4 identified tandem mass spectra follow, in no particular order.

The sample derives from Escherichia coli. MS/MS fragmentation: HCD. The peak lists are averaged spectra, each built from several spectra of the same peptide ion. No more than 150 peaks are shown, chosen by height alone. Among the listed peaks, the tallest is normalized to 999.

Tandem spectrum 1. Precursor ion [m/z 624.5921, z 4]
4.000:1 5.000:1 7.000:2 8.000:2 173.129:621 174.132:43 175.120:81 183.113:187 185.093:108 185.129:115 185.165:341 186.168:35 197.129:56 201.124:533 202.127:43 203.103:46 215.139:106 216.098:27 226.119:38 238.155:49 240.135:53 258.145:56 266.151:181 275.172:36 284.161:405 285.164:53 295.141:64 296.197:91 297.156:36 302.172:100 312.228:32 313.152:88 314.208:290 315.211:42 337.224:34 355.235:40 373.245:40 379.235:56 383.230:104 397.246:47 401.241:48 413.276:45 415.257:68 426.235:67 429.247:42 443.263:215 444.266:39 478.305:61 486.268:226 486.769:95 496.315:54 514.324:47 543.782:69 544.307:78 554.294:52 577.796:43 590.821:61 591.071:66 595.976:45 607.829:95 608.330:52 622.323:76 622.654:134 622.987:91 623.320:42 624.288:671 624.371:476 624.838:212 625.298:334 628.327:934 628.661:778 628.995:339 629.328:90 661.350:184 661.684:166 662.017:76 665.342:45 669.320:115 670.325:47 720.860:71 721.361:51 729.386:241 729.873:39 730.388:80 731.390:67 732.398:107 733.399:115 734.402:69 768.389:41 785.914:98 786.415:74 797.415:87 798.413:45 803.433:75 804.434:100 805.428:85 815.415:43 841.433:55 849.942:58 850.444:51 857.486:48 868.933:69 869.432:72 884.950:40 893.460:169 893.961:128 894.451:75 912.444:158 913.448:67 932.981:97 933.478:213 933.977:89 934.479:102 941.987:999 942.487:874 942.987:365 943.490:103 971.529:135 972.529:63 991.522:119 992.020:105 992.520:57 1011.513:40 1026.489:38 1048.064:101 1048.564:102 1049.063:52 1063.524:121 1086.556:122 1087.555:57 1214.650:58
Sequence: VTTVLVPSQLQDKN[+0.9840]NKGQTPAQK
Assignment confidence: very likely
PTMs: deamidation on N14
Formula: C107H183N31O37
Matched intensity: 72%
Cleavages seen: 17 of 22
What each peak is:
173.129 a(2)
174.132 a(2) iso1
183.113 b(2)-H2O
185.093 int. PS
197.129 int. VP
201.124 b(2)
202.127 b(2) iso1
203.103 int. TT
216.098 int. SQ
258.145 y(2)-NH3
275.172 y(2)
284.161 b(3)-H2O
285.164 b(3)-H2O iso1
295.141 int. PSQ-H2O
296.197 int. TVL-H2O
297.156 int. PAQ
302.172 b(3)
312.228 int. VLV
313.152 int. PSQ
314.208 int. TVL
315.211 int. TVL iso1
373.245 a(4)
383.230 b(4)-H2O
397.246 int. LVPS
401.241 b(4)
413.276 int. TVLV
415.257 int. TTVL
426.235 y(4)-NH3
429.247 y(8)++
443.263 y(4)
444.266 y(4) iso1
486.268 y(9)++
486.769 y(9)++ iso1
496.315 b(5)-H2O
514.324 b(5)
543.782 y(10)++
544.307 y(5)
554.294 int. PSQLQ
595.976 y(16)+++
607.829 y(11)++
608.330 y(11)++ iso1
628.327 y(17)+++
628.661 y(17)+++ iso1
628.995 y(17)+++ iso2
629.328 y(17)+++ iso3
661.350 y(18)+++
661.684 y(18)+++ iso1
662.017 y(18)+++ iso2
665.342 y(12)++
669.320 int. PSQLQD
670.325 int. PSQLQD iso1
720.860 y(13)-NH3++
721.361 y(13)-NH3++ iso1
729.386 y(7)
730.388 y(7) iso1
731.390 y(7) iso2
785.914 y(14)++
786.415 y(14)++ iso1
841.433 y(15)-NH3++
849.942 y(15)++
850.444 y(15)++ iso1
857.486 y(8)
884.950 y(16)-NH3++
893.460 y(16)++
893.961 y(16)++ iso1
894.451 y(16)++ iso2
932.981 y(17)-H2O++
933.478 y(17)-NH3++
933.977 y(17)-NH3++ iso1
934.479 y(17)-NH3++ iso2
941.987 y(17)++
942.487 y(17)++ iso1
942.987 y(17)++ iso2
943.490 y(17)++ iso3
971.529 y(9)
972.529 y(9) iso1
991.522 y(18)++
992.020 y(18)++ iso1
992.520 y(18)++ iso2
1048.064 y(19)++
1048.564 y(19)++ iso1
1049.063 y(19)++ iso2
1086.556 y(10)
1087.555 y(10) iso1
1214.650 y(11)

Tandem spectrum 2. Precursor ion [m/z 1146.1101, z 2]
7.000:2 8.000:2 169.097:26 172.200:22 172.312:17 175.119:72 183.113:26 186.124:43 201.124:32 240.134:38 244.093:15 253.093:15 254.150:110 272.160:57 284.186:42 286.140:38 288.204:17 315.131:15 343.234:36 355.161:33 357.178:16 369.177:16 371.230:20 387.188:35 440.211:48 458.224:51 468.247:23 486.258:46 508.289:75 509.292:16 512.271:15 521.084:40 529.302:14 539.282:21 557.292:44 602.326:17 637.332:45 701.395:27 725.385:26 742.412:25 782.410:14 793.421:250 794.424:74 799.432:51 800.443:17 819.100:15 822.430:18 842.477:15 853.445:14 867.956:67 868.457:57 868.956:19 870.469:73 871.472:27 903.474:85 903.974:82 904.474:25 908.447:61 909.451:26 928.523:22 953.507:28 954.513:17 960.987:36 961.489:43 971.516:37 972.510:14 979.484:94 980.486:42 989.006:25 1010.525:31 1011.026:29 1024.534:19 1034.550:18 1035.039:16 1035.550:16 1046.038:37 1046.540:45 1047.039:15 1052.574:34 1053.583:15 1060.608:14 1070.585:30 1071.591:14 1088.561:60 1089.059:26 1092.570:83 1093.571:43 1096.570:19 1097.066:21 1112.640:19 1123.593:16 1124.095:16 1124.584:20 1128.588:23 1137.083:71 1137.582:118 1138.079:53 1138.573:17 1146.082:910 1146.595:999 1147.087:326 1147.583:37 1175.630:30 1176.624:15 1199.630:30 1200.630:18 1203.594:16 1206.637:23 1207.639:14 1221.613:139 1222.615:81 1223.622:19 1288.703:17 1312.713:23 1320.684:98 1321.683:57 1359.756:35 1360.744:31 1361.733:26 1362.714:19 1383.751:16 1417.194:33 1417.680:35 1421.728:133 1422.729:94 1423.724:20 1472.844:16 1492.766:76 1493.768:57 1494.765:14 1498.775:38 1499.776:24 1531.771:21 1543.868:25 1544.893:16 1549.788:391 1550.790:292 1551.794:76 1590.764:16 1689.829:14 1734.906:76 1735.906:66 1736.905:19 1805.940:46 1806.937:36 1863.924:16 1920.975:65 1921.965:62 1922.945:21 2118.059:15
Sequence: VAEN[+0.9840]GYIAIALN[+0.9840]DTTEVVIKR
Assignment confidence: very likely
PTMs: deamidation on N4 and deamidation on N12
Formula: C101H167N25O35
Matched intensity: 8%
Cleavages seen: 8 of 20
What each peak is:
175.119 y(1)
272.160 a(3)
928.523 y(8)-NH3
1052.574 y(19)-NH3++
1060.608 y(9)
1096.570 y(20)++
1097.066 y(20)++ iso1
1137.083 precursor-H2O++
1137.582 precursor-NH3++
1138.079 precursor-NH3++ iso1
1138.573 precursor-NH3++ iso2
1175.630 y(10)
1176.624 y(10) iso1
1288.703 y(11)
1359.756 y(12)
1360.744 y(12) iso1
1361.733 y(12) iso2
1472.844 y(13)
1543.868 y(14)
1544.893 y(14) iso1

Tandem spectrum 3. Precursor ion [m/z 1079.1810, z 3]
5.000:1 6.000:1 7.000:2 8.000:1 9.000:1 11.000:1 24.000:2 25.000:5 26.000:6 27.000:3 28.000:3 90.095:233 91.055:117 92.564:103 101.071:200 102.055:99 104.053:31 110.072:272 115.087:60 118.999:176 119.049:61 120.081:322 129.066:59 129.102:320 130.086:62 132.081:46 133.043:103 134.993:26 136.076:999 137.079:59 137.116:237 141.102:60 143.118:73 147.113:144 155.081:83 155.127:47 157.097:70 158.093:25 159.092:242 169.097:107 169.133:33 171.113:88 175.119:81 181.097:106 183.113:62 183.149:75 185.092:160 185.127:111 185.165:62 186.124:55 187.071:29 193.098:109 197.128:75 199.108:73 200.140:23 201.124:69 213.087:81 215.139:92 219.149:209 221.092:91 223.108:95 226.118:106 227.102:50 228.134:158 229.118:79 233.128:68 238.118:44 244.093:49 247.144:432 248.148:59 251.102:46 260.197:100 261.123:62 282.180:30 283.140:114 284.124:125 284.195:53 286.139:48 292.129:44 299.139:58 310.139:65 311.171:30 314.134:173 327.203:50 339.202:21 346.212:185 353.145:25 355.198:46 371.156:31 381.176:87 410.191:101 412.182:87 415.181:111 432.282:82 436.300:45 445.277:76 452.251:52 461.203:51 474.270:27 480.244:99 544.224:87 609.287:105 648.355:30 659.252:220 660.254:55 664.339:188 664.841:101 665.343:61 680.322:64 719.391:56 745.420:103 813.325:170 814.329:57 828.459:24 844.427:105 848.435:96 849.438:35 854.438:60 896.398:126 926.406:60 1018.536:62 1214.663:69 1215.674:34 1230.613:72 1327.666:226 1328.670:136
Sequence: VFVINPGTPNAEC[+57.0215]GVSYCPPDAVEATDTALK
Assignment confidence: very likely
PTMs: carbamidomethylation on C13
Formula: C141H219N35O48S2
Matched intensity: 44%
Cleavages seen: 12 of 30
What each peak is:
102.055 imm E
120.081 imm F
129.102 y(1)-H2O
130.086 y(1)-NH3
133.043 imm C(cam)
136.076 imm Y
137.079 imm Y iso1
147.113 y(1)
219.149 a(2)
247.144 b(2)
248.148 b(2) iso1
260.197 y(2)
283.140 int. PNA
284.124 int. PDA
286.139 int. DAV
310.139 int. PPD
327.203 int. VIN
346.212 b(3)
381.176 int. PPDA
412.182 int. PNAE
415.181 int. DAVE
432.282 y(4)
474.270 int. FVIN
480.244 int. PPDAV
609.287 int. PPDAVE
648.355 y(6)
664.339 y(13)++
664.841 y(13)++ iso1
665.343 y(13)++ iso2
719.391 y(7)
828.459 b(8)
848.435 y(8)
849.438 y(8) iso1
1018.536 y(10)
1230.613 y(12)
1327.666 y(13)
1328.670 y(13) iso1

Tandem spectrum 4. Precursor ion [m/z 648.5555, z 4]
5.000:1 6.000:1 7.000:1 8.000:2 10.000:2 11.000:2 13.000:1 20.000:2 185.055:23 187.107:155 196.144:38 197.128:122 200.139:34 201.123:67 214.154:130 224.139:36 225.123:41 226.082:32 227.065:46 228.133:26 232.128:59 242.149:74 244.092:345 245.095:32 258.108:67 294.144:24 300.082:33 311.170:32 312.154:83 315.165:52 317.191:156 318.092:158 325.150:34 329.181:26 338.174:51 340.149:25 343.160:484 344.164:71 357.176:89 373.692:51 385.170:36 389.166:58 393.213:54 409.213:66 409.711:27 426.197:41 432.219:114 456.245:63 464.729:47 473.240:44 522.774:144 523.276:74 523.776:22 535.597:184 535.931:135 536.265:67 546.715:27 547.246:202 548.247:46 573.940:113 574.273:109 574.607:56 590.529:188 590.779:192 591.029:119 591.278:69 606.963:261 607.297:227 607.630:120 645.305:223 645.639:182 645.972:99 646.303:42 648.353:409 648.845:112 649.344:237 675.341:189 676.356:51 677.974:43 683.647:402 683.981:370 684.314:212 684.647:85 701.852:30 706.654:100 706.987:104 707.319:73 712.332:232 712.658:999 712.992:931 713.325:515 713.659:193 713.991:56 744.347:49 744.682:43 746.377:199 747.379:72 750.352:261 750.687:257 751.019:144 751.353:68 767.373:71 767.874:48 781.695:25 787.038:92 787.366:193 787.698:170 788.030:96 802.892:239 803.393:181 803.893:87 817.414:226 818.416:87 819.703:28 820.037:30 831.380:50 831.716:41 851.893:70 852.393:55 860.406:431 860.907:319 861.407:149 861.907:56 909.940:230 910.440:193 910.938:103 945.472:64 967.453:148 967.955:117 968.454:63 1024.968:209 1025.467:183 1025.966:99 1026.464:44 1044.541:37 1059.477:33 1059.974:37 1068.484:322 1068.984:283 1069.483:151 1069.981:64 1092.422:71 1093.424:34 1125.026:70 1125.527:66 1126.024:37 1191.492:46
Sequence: VDQLSN[+0.9840]DVN[+0.9840]AMRSDVQAAKDDAAR
Assignment confidence: near certain
PTMs: deamidation on N6 and deamidation on N9
Formula: C103H171N33O43S
Matched intensity: 80%
Cleavages seen: 18 of 23
What each peak is:
187.107 a(2)
200.139 int. AK
201.123 int. LS
214.154 int. QL-CO
228.133 int. VQ
242.149 int. QL
244.092 int. DQ
245.095 int. DQ iso1
258.108 int. DAA
300.082 int. SN[+0.9840]D-H2O
311.170 int. QLS-H2O
315.165 a(3)
317.191 y(3)
318.092 int. SN[+0.9840]D
325.150 b(3)-H2O
329.181 int. QLS
338.174 y(6)++
343.160 b(3)
344.164 b(3) iso1
357.176 int. DQL
373.692 y(7)++
409.213 y(8)++
409.711 y(8)++ iso1
432.219 y(4)
456.245 b(4)
464.729 y(9)-NH3++
473.240 y(9)++
522.774 y(10)++
523.276 y(10)++ iso1
523.776 y(10)++ iso2
535.597 y(15)+++
535.931 y(15)+++ iso1
536.265 y(15)+++ iso2
547.246 y(5)
548.247 y(5) iso1
573.940 y(16)+++
574.273 y(16)+++ iso1
574.607 y(16)+++ iso2
606.963 y(17)+++
607.297 y(17)+++ iso1
607.630 y(17)+++ iso2
645.305 y(18)+++
645.639 y(18)+++ iso1
645.972 y(18)+++ iso2
646.303 y(18)+++ iso3
675.341 y(6)
676.356 y(6) iso1
683.647 y(19)+++
683.981 y(19)+++ iso1
684.314 y(19)+++ iso2
684.647 y(19)+++ iso3
701.852 y(13)++
712.658 y(20)+++
712.992 y(20)+++ iso1
713.325 y(20)+++ iso2
713.659 y(20)+++ iso3
746.377 y(7)
747.379 y(7) iso1
750.352 y(21)+++
750.687 y(21)+++ iso1
751.019 y(21)+++ iso2
751.353 y(21)+++ iso3
767.373 y(14)++
767.874 y(14)++ iso1
802.892 y(15)++
803.393 y(15)++ iso1
803.893 y(15)++ iso2
817.414 y(8)
818.416 y(8) iso1
831.380 y(23)+++
831.716 y(23)+++ iso1
851.893 y(16)-NH3++
852.393 y(16)-NH3++ iso1
860.406 y(16)++
860.907 y(16)++ iso1
861.407 y(16)++ iso2
861.907 y(16)++ iso3
909.940 y(17)++
910.440 y(17)++ iso1
910.938 y(17)++ iso2
945.472 y(9)
967.453 y(18)++
967.955 y(18)++ iso1
968.454 y(18)++ iso2
1024.968 y(19)++
1025.467 y(19)++ iso1
1025.966 y(19)++ iso2
1026.464 y(19)++ iso3
1044.541 y(10)
1059.477 y(20)-H2O++
1059.974 y(20)-H2O++ iso1
1068.484 y(20)++
1068.984 y(20)++ iso1
1069.483 y(20)++ iso2
1069.981 y(20)++ iso3
1125.026 y(21)++
1125.527 y(21)++ iso1
1126.024 y(21)++ iso2